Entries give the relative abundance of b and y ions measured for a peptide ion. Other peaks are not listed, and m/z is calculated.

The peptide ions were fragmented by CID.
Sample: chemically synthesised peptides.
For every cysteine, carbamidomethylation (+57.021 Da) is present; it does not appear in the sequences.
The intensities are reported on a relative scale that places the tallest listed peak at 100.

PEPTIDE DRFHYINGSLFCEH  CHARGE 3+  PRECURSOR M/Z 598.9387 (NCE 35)
| 272.135 | 4 | b2+;
| 278.635 | 10 | b4++;
| 285.119 | 8 | y2+;
| 296.613 | 3 | y4++;
| 353.155 | 5 | y5++;
| 360.167 | 64 | b5++;
| 396.671 | 4 | y6++;
| 416.709 | 42 | b6++;
| 419.204 | 6 | b3+;
| 425.182 | 10 | y7++;
| 445.150 | 18 | y3+;
| 473.730 | 67 | b7++;
| 482.203 | 12 | y8++;
| 502.241 | 41 | b8++;
| 538.745 | 12 | y9++;
| 545.757 | 73 | b9++;
| 556.263 | 100 | b4+;
| 592.218 | 37 | y4+;
| 602.299 | 5 | b10++;
| 620.277 | 13 | y10++;
| 675.833 | 10 | b11++;
| 688.806 | 10 | y11++;
| 705.302 | 38 | y5+;
| 719.326 | 50 | b5+;
| 755.848 | 15 | b12++;
| 762.340 | 6 | y12++;
| 792.334 | 27 | y6+;
| 820.370 | 29 | b13++;
| 832.410 | 22 | b6+;
| 840.391 | 6 | y13++;
| 849.356 | 37 | y7+;
| 946.453 | 17 | b7+;
| 963.399 | 62 | y8+;
| 1003.474 | 1 | b8+;
| 1076.483 | 8 | y9+;
| 1090.506 | 1 | b9+

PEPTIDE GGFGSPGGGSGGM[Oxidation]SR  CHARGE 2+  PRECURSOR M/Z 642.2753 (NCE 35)
| 262.151 | 2 | y2+;
| 319.140 | 1 | b4+;
| 406.172 | 16 | b5+;
| 409.186 | 1 | y3+;
| 439.693 | 35 | y10++;
| 466.208 | 2 | y4+;
| 483.209 | 9 | y11++;
| 503.225 | 3 | b6+;
| 511.720 | 7 | y12++;
| 523.229 | 5 | y5+;
| 560.246 | 2 | b7+;
| 585.254 | 8 | y13++;
| 610.261 | 18 | y6+;
| 613.765 | 5 | y14++;
| 617.268 | 3 | b8+;
| 667.283 | 4 | y7+;
| 674.289 | 2 | b9+;
| 724.304 | 6 | y8+;
| 761.321 | 2 | b10+;
| 781.326 | 6 | y9+;
| 818.343 | 1 | b11+;
| 878.378 | 100 | y10+;
| 965.411 | 4 | y11+;
| 1022.432 | 5 | y12+

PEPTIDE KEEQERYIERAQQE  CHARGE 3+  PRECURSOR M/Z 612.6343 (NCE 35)
| 258.145 | 2 | b2+;
| 387.187 | 1 | b3+;
| 515.246 | 2 | b4+;
| 538.772 | 2 | b8++;
| 596.807 | 4 | y9++;
| 603.293 | 4 | b9++;
| 631.316 | 3 | y5+;
| 661.328 | 3 | y10++;
| 681.344 | 1 | b10++;
| 716.863 | 5 | b11++;
| 725.358 | 13 | y11++;
| 760.358 | 3 | y6+;
| 780.892 | 17 | b12++;
| 789.879 | 44 | y12++;
| 844.921 | 16 | b13++;
| 854.400 | 100 | y13++;
| 873.442 | 1 | y7+;
| 1036.506 | 1 | y8+

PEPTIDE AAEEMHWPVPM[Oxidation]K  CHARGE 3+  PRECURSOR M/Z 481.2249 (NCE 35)
| 143.081 | 3 | b2+;
| 272.124 | 1 | b3+;
| 294.148 | 1 | y2+;
| 387.204 | 2 | y6++;
| 391.201 | 9 | y3+;
| 401.167 | 47 | b4+;
| 428.176 | 7 | b7++;
| 455.734 | 2 | y7++;
| 521.254 | 7 | y8++;
| 526.237 | 3 | b9++;
| 585.775 | 17 | y9++;
| 587.322 | 7 | y5+;
| 650.297 | 100 | y10++;
| 669.266 | 2 | b6+;
| 685.815 | 12 | y11++

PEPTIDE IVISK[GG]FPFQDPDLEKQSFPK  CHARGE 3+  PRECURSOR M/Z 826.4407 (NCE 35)
| 244.166 | 1 | y2+;
| 326.244 | 4 | b3+;
| 391.234 | 1 | y3+;
| 413.276 | 1 | b4+;
| 478.266 | 3 | y4+;
| 488.777 | 10 | y8++;
| 594.817 | 46 | y10++;
| 606.325 | 3 | y5+;
| 652.330 | 8 | y11++;
| 655.414 | 11 | b5+;
| 716.359 | 6 | y12++;
| 734.420 | 6 | y6+;
| 751.388 | 3 | b12++;
| 789.894 | 12 | y13++;
| 802.482 | 17 | b6+;
| 807.930 | 7 | b13++;
| 838.420 | 43 | y14++;
| 863.462 | 3 | y7+;
| 911.954 | 49 | y15++;
| 976.546 | 4 | y8+;
| 1033.023 | 29 | y16++;
| 1076.539 | 99 | y17++;
| 1091.573 | 1 | y9+;
| 1117.578 | 6 | b18++;
| 1133.081 | 100 | y18++;
| 1166.105 | 1 | b19++;
| 1174.662 | 3 | b9+;
| 1182.615 | 4 | y19++;
| 1188.626 | 18 | y10+;
| 1289.689 | 11 | b10+;
| 1303.653 | 3 | y11+;
| 1675.833 | 1 | y14+

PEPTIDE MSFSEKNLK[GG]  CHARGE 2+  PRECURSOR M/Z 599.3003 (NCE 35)
| 219.080 | 13 | b2+;
| 261.156 | 82 | y1+;
| 366.148 | 11 | b3+;
| 373.214 | 4 | y5++;
| 374.240 | 24 | y2+;
| 416.730 | 6 | y6++;
| 453.180 | 16 | b4+;
| 469.226 | 5 | b8++;
| 488.283 | 17 | y3+;
| 490.264 | 86 | y7++;
| 533.780 | 60 | y8++;
| 582.223 | 24 | b5+;
| 616.378 | 48 | y4+;
| 710.318 | 11 | b6+;
| 745.420 | 41 | y5+;
| 824.361 | 19 | b7+;
| 832.452 | 93 | y6+;
| 937.445 | 100 | b8+;
| 979.521 | 43 | y7+;
| 1066.553 | 15 | y8+

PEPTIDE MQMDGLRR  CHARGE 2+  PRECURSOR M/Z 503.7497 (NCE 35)
| 175.119 | 63 | y1+;
| 251.166 | 100 | y4++;
| 260.106 | 68 | b2+;
| 308.680 | 5 | y5++;
| 331.220 | 7 | y2+;
| 374.200 | 18 | y6++;
| 391.147 | 13 | b3+;
| 416.694 | 4 | b7++;
| 438.229 | 17 | y7++;
| 444.304 | 29 | y3+;
| 563.195 | 3 | b5+;
| 616.353 | 10 | y5+;
| 676.279 | 2 | b6+;
| 747.393 | 16 | y6+;
| 832.380 | 44 | b7+

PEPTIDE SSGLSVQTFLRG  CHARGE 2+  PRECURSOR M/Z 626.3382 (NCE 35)
| 232.140 | 11 | y2+;
| 345.224 | 19 | y3+;
| 410.737 | 1 | y7++;
| 432.209 | 4 | b5+;
| 454.253 | 2 | y8++;
| 492.293 | 15 | y4+;
| 510.795 | 5 | y9++;
| 531.277 | 12 | b6+;
| 539.306 | 13 | y10++;
| 582.822 | 10 | y11++;
| 588.822 | 100 | b11++;
| 593.341 | 26 | y5+;
| 659.336 | 6 | b7+;
| 721.399 | 39 | y6+;
| 760.384 | 6 | b8+;
| 820.468 | 18 | y7+;
| 907.500 | 47 | y8+;
| 1020.584 | 11 | y9+;
| 1077.605 | 4 | y10+

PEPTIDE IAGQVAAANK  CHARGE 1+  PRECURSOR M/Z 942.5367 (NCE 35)
| 332.193 | 12 | y3+;
| 370.208 | 15 | b4+;
| 403.230 | 47 | y4+;
| 469.277 | 8 | b5+;
| 474.267 | 91 | y5+;
| 540.314 | 28 | b6+;
| 573.336 | 31 | y6+;
| 611.351 | 61 | b7+;
| 682.388 | 86 | b8+;
| 701.394 | 5 | y7+;
| 758.416 | 100 | y8+;
| 796.431 | 55 | b9+;
| 829.453 | 22 | y9+

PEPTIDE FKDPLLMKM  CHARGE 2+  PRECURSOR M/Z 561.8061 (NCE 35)
| 244.629 | 1 | b4++;
| 261.643 | 2 | y4++;
| 276.171 | 29 | b2+;
| 278.153 | 12 | y2+;
| 391.198 | 64 | b3+;
| 409.194 | 10 | y3+;
| 487.281 | 10 | b8++;
| 488.250 | 11 | b4+;
| 522.278 | 9 | y4+;
| 601.334 | 6 | b5+;
| 635.362 | 2 | y5+;
| 714.419 | 16 | b6+;
| 732.415 | 100 | y6+;
| 845.459 | 34 | b7+;
| 847.442 | 66 | y7+;
| 973.554 | 7 | b8+;
| 975.537 | 1 | y8+

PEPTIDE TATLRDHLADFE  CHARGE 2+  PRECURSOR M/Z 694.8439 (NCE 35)
| 295.129 | 8 | y2+;
| 329.680 | 1 | b6++;
| 366.172 | 1 | y6++;
| 398.209 | 4 | b7++;
| 410.156 | 3 | y3+;
| 454.751 | 12 | b8++;
| 481.193 | 6 | y4+;
| 490.270 | 14 | b9++;
| 501.736 | 2 | y8++;
| 543.325 | 3 | b5+;
| 547.783 | 100 | b10++;
| 558.278 | 2 | y9++;
| 594.277 | 7 | y5+;
| 608.801 | 7 | y10++;
| 621.317 | 40 | b11++;
| 644.320 | 2 | y11++;
| 658.352 | 8 | b6+;
| 731.336 | 4 | y6+;
| 795.411 | 16 | b7+;
| 846.363 | 3 | y7+;
| 908.495 | 21 | b8+;
| 979.532 | 12 | b9+;
| 1002.464 | 3 | y8+;
| 1094.559 | 11 | b10+;
| 1216.596 | 2 | y10+;
| 1241.627 | 1 | b11+

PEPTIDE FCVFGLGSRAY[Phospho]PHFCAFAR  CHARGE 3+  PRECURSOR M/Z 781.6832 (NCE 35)
| 308.106 | 14 | b2+;
| 393.224 | 1 | y3+;
| 407.175 | 10 | b3+;
| 454.713 | 3 | y7++;
| 464.262 | 2 | y4+;
| 503.240 | 10 | y8++;
| 548.274 | 2 | b10++;
| 554.243 | 2 | b4+;
| 611.265 | 2 | b5+;
| 624.292 | 8 | y5+;
| 660.273 | 5 | y10++;
| 669.789 | 3 | b11++;
| 718.315 | 2 | b12++;
| 724.349 | 6 | b6+;
| 738.324 | 4 | y11++;
| 771.361 | 9 | y6+;
| 786.844 | 1 | b13++;
| 810.350 | 34 | y13++;
| 860.379 | 4 | b14++;
| 866.893 | 11 | y14++;
| 868.402 | 3 | b8+;
| 895.403 | 29 | y15++;
| 908.420 | 3 | y7+;
| 940.394 | 2 | b15++;
| 968.937 | 100 | y16++;
| 975.913 | 1 | b16++;
| 1005.472 | 11 | y8+;
| 1018.472 | 35 | y17++;
| 1024.503 | 3 | b9+;
| 1049.447 | 2 | b17++;
| 1095.540 | 4 | b10+;
| 1098.487 | 4 | y18++;
| 1319.539 | 1 | y10+;
| 1338.570 | 4 | b11+

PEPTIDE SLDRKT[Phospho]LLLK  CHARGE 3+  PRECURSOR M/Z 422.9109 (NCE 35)
| 147.113 | 9 | y1+;
| 187.144 | 1 | y3++;
| 201.123 | 28 | b2+;
| 243.686 | 4 | y4++;
| 260.197 | 8 | y2+;
| 300.677 | 13 | b5++;
| 316.150 | 12 | b3+;
| 334.193 | 2 | y5++;
| 373.281 | 16 | y3+;
| 398.241 | 11 | y6++;
| 447.726 | 3 | b7++;
| 472.251 | 3 | b4+;
| 476.291 | 37 | y7++;
| 486.365 | 32 | y4+;
| 504.268 | 10 | b8++;
| 533.805 | 100 | y8++;
| 560.810 | 20 | b9++;
| 590.347 | 13 | y9++;
| 600.346 | 26 | b5+;
| 667.379 | 1 | y5+